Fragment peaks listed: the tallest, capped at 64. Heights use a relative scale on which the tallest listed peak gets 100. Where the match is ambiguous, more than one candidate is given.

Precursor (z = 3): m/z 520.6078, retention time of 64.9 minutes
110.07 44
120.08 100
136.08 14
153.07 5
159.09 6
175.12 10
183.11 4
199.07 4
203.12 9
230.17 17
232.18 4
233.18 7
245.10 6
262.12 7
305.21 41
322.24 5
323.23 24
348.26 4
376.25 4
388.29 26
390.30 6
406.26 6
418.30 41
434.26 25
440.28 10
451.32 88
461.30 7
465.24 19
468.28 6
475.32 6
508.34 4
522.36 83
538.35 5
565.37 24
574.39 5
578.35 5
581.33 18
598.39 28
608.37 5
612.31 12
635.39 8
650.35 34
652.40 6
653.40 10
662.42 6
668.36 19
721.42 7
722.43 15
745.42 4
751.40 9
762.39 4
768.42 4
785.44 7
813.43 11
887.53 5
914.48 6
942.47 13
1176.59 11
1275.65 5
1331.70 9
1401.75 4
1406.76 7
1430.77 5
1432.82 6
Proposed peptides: {"(tmtpro)-EFSM(ox)M(ox)FK(tmtpro)": "99%"}
Modified residues: a TMTpro tag on the N-terminus, oxidation on M4, oxidation on M5 and a TMTpro tag on K7 | Calculated monoisotopic mass: 1558.8021 Da | Intensity explained: 39% | Order not fixed by the main ion series: none
Ion assignments: 120.08: F immonium; 305.21: whole tag; 406.26: a1+; 434.26: b1+; 451.32: y1+; 581.33: b2+; 598.39: y2+; 650.35: b3-H2O+; 668.36: b3+; 745.42: y3+; 751.40: b4-CH4SO+

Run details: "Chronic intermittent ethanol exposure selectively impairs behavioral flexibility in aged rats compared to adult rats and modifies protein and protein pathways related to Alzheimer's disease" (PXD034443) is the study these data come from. The sample under study is from Rattus norvegicus. Conditions of this sample: material: hippocampus; time: young adult (8 weeks old at start); tmt mix: ethanol gavage and water gavage rats; fraction: 6. Digestion was done with trypsin. Measured on Q Exactive HF.